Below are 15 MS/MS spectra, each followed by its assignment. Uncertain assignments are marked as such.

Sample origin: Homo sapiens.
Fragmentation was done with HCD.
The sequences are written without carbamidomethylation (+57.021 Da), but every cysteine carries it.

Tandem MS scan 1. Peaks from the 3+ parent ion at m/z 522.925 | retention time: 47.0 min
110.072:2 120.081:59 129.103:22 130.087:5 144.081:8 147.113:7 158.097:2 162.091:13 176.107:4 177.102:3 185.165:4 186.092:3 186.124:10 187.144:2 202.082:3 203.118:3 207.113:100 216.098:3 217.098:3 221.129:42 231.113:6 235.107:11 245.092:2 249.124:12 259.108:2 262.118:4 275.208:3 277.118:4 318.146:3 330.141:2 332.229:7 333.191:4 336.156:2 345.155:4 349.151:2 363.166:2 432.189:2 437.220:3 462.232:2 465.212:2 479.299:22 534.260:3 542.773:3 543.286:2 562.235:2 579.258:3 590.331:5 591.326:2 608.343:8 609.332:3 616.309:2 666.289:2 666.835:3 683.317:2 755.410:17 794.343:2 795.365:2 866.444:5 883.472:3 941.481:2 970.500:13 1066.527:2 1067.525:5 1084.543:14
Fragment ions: 120.081 = Imm-F; 129.103 = y1-H2O; 130.087 = y1-NH3; 147.113 = y1; 186.124 = internal-GK; 202.082 = internal-NS; 207.113 = a2; 216.098 = internal-SQ; 217.098 = b2-H2O; 221.129 = internal-FT-CO; 231.113 = internal-FT-H2O; 235.107 = b2; 249.124 = internal-FT; 259.108 = internal-FE-H2O; 262.118 = internal-FN; 275.208 = y2; 277.118 = internal-FE; 318.146 = b3-H2O; 330.141 = internal-NSQ; 332.229 = y3; 333.191 = internal-FGK; 336.156 = b3; 345.155 = internal-TFN-H2O; 349.151 = internal-FNS; 363.166 = internal-TFN; 462.232 = internal-EFGK; 465.212 = b4-H2O; 479.299 = y4; 534.260 = y9-NH3^2+; 542.773 = y9^2+; 579.258 = b5-H2O; 590.331 = y5-H2O; 608.343 = y5; 616.309 = y10^2+; 666.289 = b6-H2O; 666.835 = y11^2+; 755.410 = y6; 794.343 = b7-H2O; 866.444 = y7-NH3; 883.472 = y7; 970.500 = y8; 1066.527 = y9-H2O; 1067.525 = y9-NH3; 1084.543 = y9
Ranking:
1. SFTFNSQFEFGKK [confident]

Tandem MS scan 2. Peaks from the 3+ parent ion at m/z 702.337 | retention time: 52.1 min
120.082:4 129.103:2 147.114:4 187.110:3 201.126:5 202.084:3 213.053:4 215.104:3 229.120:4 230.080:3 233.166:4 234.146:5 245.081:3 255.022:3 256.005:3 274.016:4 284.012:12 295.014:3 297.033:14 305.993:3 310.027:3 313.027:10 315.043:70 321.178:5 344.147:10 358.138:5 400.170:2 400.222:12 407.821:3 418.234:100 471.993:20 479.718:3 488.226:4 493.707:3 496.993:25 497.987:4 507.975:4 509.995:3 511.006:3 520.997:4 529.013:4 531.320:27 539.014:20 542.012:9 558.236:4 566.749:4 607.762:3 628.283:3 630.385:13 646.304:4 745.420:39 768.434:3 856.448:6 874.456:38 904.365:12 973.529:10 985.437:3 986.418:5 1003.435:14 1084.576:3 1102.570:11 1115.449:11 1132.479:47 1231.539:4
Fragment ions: 120.082 = Imm-F; 129.103 = y1-H2O; 147.114 = y1; 187.110 = internal-DV-CO; 201.126 = internal-VE-CO; 202.084 = a2; 213.053 = b2-NH3; 215.104 = internal-DV; 229.120 = internal-VE; 230.080 = b2; 234.146 = y2; 245.081 = internal-ED; 321.178 = y3; 344.147 = internal-DVE; 358.138 = b3; 400.222 = y4-H2O; 418.234 = y4; 493.707 = b8-NH3^2+; 531.320 = y5; 558.236 = b9-NH3^2+; 566.749 = b9^2+; 607.762 = b10-NH3^2+; 630.385 = y6; 745.420 = y7; 856.448 = y8-H2O; 874.456 = y8; 904.365 = b7; 973.529 = y9; 985.437 = b8-H2O; 986.418 = b8-NH3; 1003.435 = b8; 1084.576 = y10-H2O; 1102.570 = y10; 1115.449 = b9-NH3; 1132.479 = b9; 1231.539 = b10
Ranking:
1. N[Deamidated]NQFFHDVEVEDVLPSSK [tentative]
2. NN[Deamidated]QFFHDVEVEDVLPSSK [tentative]
The fragments leave the site open.

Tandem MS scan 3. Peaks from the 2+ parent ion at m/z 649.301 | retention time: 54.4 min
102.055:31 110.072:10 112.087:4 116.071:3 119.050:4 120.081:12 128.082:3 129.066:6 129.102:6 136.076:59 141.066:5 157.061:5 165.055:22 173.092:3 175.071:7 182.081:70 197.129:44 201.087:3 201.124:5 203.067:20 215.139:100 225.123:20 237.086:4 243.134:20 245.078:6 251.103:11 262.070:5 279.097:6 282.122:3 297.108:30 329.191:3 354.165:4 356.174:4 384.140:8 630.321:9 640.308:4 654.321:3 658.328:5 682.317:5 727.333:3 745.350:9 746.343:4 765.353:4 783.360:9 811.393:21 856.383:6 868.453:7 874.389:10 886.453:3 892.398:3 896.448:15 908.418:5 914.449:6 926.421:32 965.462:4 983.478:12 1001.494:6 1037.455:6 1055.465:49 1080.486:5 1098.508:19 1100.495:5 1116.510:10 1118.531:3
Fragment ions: 102.055 = a1; 112.087 = Imm-R-NH3; 136.076 = Imm-Y; 175.071 = internal-SD-CO; 182.081 = y1; 201.124 = internal-LS; 203.067 = internal-SD; 215.139 = a2; 225.123 = b2-H2O; 243.134 = b2; 245.078 = internal-ED; 279.097 = y2-H2O; 297.108 = y2; 354.165 = b3-H2O; 384.140 = y3; 682.317 = b6-H2O; 783.360 = b7-H2O; 811.393 = y7; 896.448 = b8-H2O; 908.418 = y8-H2O; 914.449 = b8; 926.421 = y8; 983.478 = b9-H2O; 1001.494 = b9; 1037.455 = y9-H2O; 1055.465 = y9; 1098.508 = b10-H2O; 1116.510 = b10
Ranking:
1. Q[Deamidated]LEDGRTLSDY [confident]

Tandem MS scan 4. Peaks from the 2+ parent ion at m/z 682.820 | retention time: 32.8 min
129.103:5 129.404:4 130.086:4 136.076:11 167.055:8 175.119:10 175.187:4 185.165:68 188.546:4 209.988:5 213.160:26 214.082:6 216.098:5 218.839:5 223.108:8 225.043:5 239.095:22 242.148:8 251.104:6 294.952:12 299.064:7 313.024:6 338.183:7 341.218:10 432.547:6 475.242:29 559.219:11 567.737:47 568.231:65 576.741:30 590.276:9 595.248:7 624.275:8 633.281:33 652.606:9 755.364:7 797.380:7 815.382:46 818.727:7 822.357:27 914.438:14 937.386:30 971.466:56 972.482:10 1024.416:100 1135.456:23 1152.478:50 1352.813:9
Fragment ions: 136.076 = Imm-Y; 175.119 = y1; 185.165 = a2; 213.160 = b2; 216.098 = internal-QS; 242.148 = internal-LQ; 338.183 = y2; 341.218 = b3; 475.242 = y3; 567.737 = y9-H2O^2+; 568.231 = y9-NH3^2+; 576.741 = y9^2+; 624.275 = y10-H2O^2+; 633.281 = y10^2+; 822.357 = y6; 937.386 = y7; 1024.416 = y8; 1135.456 = y9-NH3; 1152.478 = y9
Ranking:
1. VLQSDTMDHYR [confident]

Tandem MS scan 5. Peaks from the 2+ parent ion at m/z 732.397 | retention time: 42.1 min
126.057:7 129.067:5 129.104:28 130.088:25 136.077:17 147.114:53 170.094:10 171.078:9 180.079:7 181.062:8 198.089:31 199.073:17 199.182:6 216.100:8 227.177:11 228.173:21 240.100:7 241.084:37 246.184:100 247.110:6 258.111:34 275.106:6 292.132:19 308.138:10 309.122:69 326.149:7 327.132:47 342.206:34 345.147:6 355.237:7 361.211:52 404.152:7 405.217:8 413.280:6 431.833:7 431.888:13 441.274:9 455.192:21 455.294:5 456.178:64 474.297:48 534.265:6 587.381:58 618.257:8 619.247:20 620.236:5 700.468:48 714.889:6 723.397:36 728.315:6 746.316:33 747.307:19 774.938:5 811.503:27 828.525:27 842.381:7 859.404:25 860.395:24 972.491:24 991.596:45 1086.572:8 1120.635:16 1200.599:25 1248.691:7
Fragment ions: 129.104 = y1-H2O; 130.088 = y1-NH3; 136.077 = Imm-Y; 147.114 = y1; 198.089 = b2-H2O; 199.073 = b2-NH3; 199.182 = internal-IL-CO; 216.100 = b2; 227.177 = internal-IL; 228.173 = y2-H2O; 240.100 = internal-QE-H2O; 246.184 = y2; 258.111 = internal-QE; 292.132 = internal-YQ; 326.149 = b3-H2O; 327.132 = b3-NH3; 342.206 = internal-LLD; 355.237 = internal-QIL; 361.211 = y3; 405.217 = internal-YQI; 441.274 = internal-LLDV; 455.192 = b4-H2O; 455.294 = internal-ILLD; 456.178 = b4-NH3; 474.297 = y4; 534.265 = internal-EYQI; 587.381 = y5; 618.257 = b5-H2O; 619.247 = b5-NH3; 700.468 = y6; 723.397 = prec-H2O^2+; 746.316 = b6-H2O; 747.307 = b6-NH3; 811.503 = y7-NH3; 828.525 = y7; 859.404 = b7-H2O; 972.491 = b8-H2O; 991.596 = y8; 1120.635 = y9; 1200.599 = b10-H2O; 1248.691 = y10
Ranking:
1. QSQEYQILLDVK [confident]

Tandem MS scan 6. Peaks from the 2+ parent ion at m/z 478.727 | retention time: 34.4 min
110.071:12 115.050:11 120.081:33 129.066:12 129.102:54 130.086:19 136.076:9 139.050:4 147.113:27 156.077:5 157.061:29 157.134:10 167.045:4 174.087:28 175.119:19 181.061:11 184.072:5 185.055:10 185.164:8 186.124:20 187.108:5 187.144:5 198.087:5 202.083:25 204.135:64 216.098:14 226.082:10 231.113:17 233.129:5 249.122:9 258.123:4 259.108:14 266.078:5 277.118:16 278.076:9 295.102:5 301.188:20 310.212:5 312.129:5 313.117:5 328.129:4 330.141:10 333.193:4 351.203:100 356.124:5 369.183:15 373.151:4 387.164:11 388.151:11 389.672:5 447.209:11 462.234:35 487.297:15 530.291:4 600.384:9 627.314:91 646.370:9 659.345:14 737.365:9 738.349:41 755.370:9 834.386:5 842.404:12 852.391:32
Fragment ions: 120.081 = Imm-F; 129.102 = y1-H2O; 130.086 = y1-NH3; 147.113 = y1; 174.087 = a2; 184.072 = b2-H2O; 185.055 = b2-NH3; 186.124 = y2-H2O; 187.108 = y2-NH3; 198.087 = internal-SQ-H2O; 202.083 = b2; 204.135 = y2; 216.098 = internal-SQ; 249.122 = internal-FE-CO; 259.108 = internal-FE-H2O; 277.118 = internal-FE; 312.129 = b3-H2O; 313.117 = b3-NH3; 330.141 = b3; 333.193 = y3-H2O; 351.203 = y3; 369.183 = y6-H2O^2+; 462.234 = y4-H2O; 627.314 = y5; 737.365 = y6-H2O; 738.349 = y6-NH3; 755.370 = y6; 842.404 = y7
Ranking:
1. NSQFEFGK [confident]

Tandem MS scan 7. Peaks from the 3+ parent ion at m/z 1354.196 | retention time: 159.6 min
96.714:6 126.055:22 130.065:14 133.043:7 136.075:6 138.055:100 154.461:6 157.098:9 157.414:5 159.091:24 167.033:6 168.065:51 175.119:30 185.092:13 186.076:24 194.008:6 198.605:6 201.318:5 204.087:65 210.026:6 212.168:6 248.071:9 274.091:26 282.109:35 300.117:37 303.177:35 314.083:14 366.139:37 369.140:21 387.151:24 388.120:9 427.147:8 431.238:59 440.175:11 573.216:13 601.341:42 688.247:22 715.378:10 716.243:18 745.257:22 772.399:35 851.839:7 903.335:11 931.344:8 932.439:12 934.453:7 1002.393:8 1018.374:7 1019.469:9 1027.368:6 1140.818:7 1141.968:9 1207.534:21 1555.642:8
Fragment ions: 133.043 = Imm-C(cam); 159.091 = Imm-W; 175.119 = y1; 300.117 = b4-H2O^2+; 303.177 = y2; 387.151 = internal-PSDS; 431.238 = y3; 440.175 = b3-NH3; 573.216 = internal-PSDSAD; 601.341 = y5; 715.378 = y6; 772.399 = y7; 932.439 = y8; 1019.469 = y9; 1207.534 = y11; 1555.642 = y14
Ranking:
1. [Carbamyl]-CPRCWPSDSADDGWSPWSEWTSCSTSCGNGIQQR [fairly confident]

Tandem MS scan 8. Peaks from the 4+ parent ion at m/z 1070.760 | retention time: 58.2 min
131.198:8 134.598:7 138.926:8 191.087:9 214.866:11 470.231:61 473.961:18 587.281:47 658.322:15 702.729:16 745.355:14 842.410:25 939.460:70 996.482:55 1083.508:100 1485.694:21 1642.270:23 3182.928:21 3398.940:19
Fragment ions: 191.087 = a2; 470.231 = y9^2+; 587.281 = y5; 658.322 = y6; 745.355 = y7; 842.410 = y8; 939.460 = y9; 996.482 = y10; 1083.508 = y11; 1642.270 = b30^2+
Ranking:
1. SMSAFDPLKNQDEINKNVMSAFGLTDDQVSGPPSAPAEDR isolated at M+1 [doubtful]
2. SMSAFDPLKNQDEINKN[Deamidated]VMSAFGLTDDQVSGPPSAPAEDR [doubtful]
3. SMSAFDPLKNQDEIN[Deamidated]KNVMSAFGLTDDQVSGPPSAPAEDR [doubtful]
4. SMSAFDPLKN[Deamidated]QDEINKNVMSAFGLTDDQVSGPPSAPAEDR [doubtful]

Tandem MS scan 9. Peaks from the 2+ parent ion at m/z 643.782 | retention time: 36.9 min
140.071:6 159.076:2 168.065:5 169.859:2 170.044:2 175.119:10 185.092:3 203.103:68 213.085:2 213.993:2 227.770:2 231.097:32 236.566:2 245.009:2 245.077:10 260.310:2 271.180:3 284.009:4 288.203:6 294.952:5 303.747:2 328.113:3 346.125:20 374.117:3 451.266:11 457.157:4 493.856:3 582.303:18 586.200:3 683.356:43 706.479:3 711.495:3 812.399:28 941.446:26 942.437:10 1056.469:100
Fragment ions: 175.119 = y1; 203.103 = a2; 213.085 = b2-H2O; 231.097 = b2; 245.077 = internal-ED; 271.180 = y2-NH3; 288.203 = y2; 328.113 = b3-H2O; 346.125 = b3; 374.117 = internal-EDE; 451.266 = y3; 457.157 = b4-H2O; 582.303 = y4; 586.200 = b5-H2O; 683.356 = y5; 812.399 = y6; 941.446 = y7; 1056.469 = y8
Ranking:
1. TEDEETMYLR [confident]

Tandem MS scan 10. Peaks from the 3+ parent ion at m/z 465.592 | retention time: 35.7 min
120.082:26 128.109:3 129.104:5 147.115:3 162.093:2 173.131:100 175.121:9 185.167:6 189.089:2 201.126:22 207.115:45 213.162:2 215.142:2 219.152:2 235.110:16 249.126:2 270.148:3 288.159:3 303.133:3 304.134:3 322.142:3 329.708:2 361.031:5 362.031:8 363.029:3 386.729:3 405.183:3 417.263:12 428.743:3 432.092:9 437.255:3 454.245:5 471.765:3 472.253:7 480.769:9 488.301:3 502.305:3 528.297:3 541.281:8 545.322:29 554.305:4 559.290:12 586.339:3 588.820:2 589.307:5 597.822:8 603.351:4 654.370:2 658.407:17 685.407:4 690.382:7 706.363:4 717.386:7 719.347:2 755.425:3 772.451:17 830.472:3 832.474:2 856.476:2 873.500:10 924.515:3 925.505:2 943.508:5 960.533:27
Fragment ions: 120.082 = Imm-F; 173.131 = a2; 201.126 = b2; 270.148 = b3-H2O; 288.159 = b3; 329.708 = y5^2+; 386.729 = y6^2+; 428.743 = y7-NH3^2+; 437.255 = y7^2+; 471.765 = y8-H2O^2+; 472.253 = y8-NH3^2+; 480.769 = y8^2+; 554.305 = y9^2+; 588.820 = y10-H2O^2+; 589.307 = y10-NH3^2+; 597.822 = y10^2+; 654.370 = y11^2+; 658.407 = y5; 719.347 = b7-H2O; 755.425 = y6-NH3; 772.451 = y6; 856.476 = y7-NH3; 873.500 = y7; 943.508 = y8-NH3; 960.533 = y8
Ranking:
1. SLSFSTNLQ[Deamidated]KRL [fairly confident]

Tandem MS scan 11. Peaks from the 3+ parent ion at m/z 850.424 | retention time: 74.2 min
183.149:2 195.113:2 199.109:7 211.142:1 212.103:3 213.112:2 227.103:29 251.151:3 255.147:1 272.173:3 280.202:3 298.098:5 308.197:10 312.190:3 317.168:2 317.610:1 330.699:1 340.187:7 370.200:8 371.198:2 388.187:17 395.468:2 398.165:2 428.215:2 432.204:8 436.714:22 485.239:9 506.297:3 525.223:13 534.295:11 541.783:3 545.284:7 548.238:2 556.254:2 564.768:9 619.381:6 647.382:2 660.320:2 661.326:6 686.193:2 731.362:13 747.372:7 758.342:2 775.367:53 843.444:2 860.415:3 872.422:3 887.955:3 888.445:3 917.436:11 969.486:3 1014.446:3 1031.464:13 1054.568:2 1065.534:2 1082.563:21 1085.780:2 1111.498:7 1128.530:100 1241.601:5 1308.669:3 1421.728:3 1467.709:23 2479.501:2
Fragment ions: 183.149 = internal-PL-CO; 195.113 = internal-PP; 199.109 = internal-PE-CO; 211.142 = internal-PL; 212.103 = internal-NP; 227.103 = internal-PE; 251.151 = b2; 255.147 = y2-NH3; 272.173 = y2; 298.098 = internal-HC; 308.197 = internal-PPL; 340.187 = internal-LPE; 370.200 = b3-H2O; 388.187 = b6^2+; 432.204 = y3; 436.714 = b7^2+; 485.239 = b8^2+; 525.223 = internal-HCLN; 534.295 = internal-PPLPE; 541.783 = b9^2+; 545.284 = y4; 548.238 = b4; 556.254 = y9-NH3^2+; 564.768 = y9^2+; 647.382 = internal-PPLPEI; 661.326 = b5; 731.362 = y5; 747.372 = a6; 758.342 = b6-NH3; 775.367 = b6; 860.415 = y6; 872.422 = b7; 887.955 = y15^2+; 917.436 = y7; 969.486 = b8; 1014.446 = y8-NH3; 1031.464 = y8; 1054.568 = a9; 1065.534 = b9-NH3; 1082.563 = b9; 1111.498 = y9-NH3; 1128.530 = y9; 1241.601 = y10; 1308.669 = b11; 1421.728 = b12; 1467.709 = y12
Ranking:
1. HIHCLNPPLPEIPNGEWLCPR [tentative]
2. HLHCLNPPLPEIPNGEWLCPR [tentative]
The sequence fits with Ile and with Leu.

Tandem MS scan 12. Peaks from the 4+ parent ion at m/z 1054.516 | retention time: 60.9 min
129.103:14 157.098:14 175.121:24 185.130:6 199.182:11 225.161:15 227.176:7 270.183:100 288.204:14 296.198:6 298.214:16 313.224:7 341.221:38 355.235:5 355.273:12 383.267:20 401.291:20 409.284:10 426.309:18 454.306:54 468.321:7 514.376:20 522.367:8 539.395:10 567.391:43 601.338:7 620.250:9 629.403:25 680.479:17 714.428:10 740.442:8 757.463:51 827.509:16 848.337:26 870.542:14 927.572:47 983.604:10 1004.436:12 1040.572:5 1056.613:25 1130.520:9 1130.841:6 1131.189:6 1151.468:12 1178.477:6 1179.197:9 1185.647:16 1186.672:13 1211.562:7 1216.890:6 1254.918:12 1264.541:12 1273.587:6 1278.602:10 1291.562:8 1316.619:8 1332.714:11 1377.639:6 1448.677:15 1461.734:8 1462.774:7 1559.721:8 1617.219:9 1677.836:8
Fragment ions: 175.121 = y1; 288.204 = y2; 401.291 = y3; 514.376 = y4; 629.403 = y5; 740.442 = y6-NH3; 757.463 = y6; 870.542 = y7; 927.572 = y8; 1056.613 = y9; 1185.647 = y10; 1211.562 = b21-NH3^2+; 1332.714 = y11; 1677.836 = y14
Ranking:
1. FEEAQSLVREKIVPFYNGGNCVTDEFEEGIQDIILR [fairly confident]

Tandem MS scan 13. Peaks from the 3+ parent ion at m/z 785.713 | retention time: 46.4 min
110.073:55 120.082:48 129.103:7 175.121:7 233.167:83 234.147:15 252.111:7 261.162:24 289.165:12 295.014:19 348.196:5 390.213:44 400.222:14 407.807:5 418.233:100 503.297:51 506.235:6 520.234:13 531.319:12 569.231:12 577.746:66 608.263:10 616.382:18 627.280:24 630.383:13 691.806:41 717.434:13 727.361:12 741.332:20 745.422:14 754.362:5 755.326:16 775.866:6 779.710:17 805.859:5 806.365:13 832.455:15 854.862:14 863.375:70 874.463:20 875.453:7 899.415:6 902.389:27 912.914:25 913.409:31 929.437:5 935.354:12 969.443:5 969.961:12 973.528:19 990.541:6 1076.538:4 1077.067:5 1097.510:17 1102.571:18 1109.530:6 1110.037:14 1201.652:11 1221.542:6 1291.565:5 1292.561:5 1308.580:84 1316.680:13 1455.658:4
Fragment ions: 110.073 = Imm-H; 120.082 = Imm-F; 129.103 = y1-H2O; 234.147 = y2; 252.111 = b2; 400.222 = y4-H2O; 418.233 = y4; 520.234 = b8^2+; 531.319 = y5; 569.231 = b9-NH3^2+; 577.746 = b9^2+; 608.263 = b5; 627.280 = b10^2+; 630.383 = y6; 691.806 = b11^2+; 727.361 = y13^2+; 741.332 = b12^2+; 745.422 = y7; 755.326 = b6; 779.710 = prec-H2O^3+; 805.859 = b13^2+; 854.862 = b14-NH3^2+; 863.375 = b14^2+; 874.463 = y8; 902.389 = b7; 912.914 = b15^2+; 913.409 = b15^2+ iso1; 969.443 = b16^2+; 973.528 = y9; 1102.571 = y10; 1109.530 = y19^2+; 1110.037 = y19^2+ iso1; 1201.652 = y11; 1316.680 = y12
Ranking:
1. HNNNQFFHDVEVEDVLPSSK [confident]

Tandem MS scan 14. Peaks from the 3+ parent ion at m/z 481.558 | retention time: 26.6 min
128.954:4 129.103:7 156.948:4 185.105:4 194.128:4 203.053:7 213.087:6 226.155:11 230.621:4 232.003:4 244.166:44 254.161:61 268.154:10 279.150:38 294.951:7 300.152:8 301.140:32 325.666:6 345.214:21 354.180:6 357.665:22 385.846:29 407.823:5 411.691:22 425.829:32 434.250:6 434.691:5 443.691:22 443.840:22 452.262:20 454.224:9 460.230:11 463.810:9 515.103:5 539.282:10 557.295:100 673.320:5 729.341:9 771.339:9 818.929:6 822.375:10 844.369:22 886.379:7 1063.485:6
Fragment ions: 129.103 = y1-H2O; 213.087 = internal-DP; 226.155 = y2-H2O; 230.621 = y4^2+; 244.166 = y2; 254.161 = b2; 279.150 = y5^2+; 300.152 = b5^2+; 345.214 = y3; 357.665 = b6^2+; 434.250 = b4-H2O; 443.691 = b8^2+; 452.262 = b4; 539.282 = y5-H2O; 557.295 = y5; 729.341 = y7; 771.339 = b7; 822.375 = b8-CH4SO; 844.369 = y8; 886.379 = b8
Ranking:
1. PRPTM[Oxidation]DGDPDTPK [confident]

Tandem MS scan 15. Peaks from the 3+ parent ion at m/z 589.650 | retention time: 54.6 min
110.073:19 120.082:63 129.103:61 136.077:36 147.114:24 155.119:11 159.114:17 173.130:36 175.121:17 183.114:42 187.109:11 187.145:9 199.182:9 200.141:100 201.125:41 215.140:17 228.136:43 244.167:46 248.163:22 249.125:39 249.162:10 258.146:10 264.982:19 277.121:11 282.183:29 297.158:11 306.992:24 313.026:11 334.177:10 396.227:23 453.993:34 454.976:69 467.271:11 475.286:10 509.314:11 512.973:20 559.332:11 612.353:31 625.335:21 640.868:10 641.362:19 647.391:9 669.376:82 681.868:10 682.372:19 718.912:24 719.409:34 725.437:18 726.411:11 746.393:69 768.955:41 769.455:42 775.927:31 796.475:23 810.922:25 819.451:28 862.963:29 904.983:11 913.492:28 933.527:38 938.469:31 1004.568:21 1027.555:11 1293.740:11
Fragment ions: 110.073 = Imm-H; 129.103 = y1-H2O; 136.077 = Imm-Y; 147.114 = y1; 248.163 = y2; 334.177 = internal-GYL; 467.271 = y8^2+; 475.286 = y4; 559.332 = y10^2+; 612.353 = y5; 640.868 = y11^2+; 669.376 = y12^2+; 718.912 = y13^2+; 719.409 = y13^2+ iso1; 725.437 = y6; 775.927 = y14^2+; 796.475 = y7; 810.922 = b15^2+; 819.451 = y15^2+; 933.527 = y8; 1004.568 = y9
Ranking:
1. [Acetyl]-SSNVGYLAHAIHQVTK [confident]